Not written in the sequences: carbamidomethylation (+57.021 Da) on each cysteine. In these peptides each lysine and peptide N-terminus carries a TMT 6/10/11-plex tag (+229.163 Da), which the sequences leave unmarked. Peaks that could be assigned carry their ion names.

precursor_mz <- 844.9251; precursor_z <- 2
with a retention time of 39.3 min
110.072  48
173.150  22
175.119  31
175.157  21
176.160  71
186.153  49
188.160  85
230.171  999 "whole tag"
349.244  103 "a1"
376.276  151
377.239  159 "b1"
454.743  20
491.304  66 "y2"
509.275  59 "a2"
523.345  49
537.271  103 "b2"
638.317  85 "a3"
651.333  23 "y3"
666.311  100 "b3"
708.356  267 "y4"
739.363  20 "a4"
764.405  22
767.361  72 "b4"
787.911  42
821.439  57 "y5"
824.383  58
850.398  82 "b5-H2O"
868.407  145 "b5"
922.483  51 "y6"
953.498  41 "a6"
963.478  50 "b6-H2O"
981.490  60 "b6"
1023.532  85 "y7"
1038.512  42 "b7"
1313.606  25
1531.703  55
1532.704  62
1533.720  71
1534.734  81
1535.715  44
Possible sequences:
  FCETTIGCKD 99%
Mods: only the fixed ones | Chemical formula: C66[13C]8H119N15[15N]2O23S2 | Mass error: +2.4 ppm | Matched intensity: 73% | Bonds covered: 8 of 9 | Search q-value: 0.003 | Protein match: Glycerol-3-phosphate dehydrogenase [NAD(+)], cytoplasmic (Gpd1, P13707) | Organism: Mus musculus | Precursor neutral mass: 1687.836 Da | Residues the ladder does not order: K9-D10

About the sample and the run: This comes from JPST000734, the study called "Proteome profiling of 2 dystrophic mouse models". Sample source (organism): Mus musculus. Sample conditions: strain: C57BL/6 background; material: tibialis anterior muscle; health: mixed: healthy and Duchenne muscular dystrophy models; time: 80 weeks of age; multiplexed genotypes: wild type, mdx, mdx52 (3 mice each); fraction: IEF fraction 53. Cleaved with trypsin. The instrument in this experiment was Q Exactive; ions were fragmented by HCD.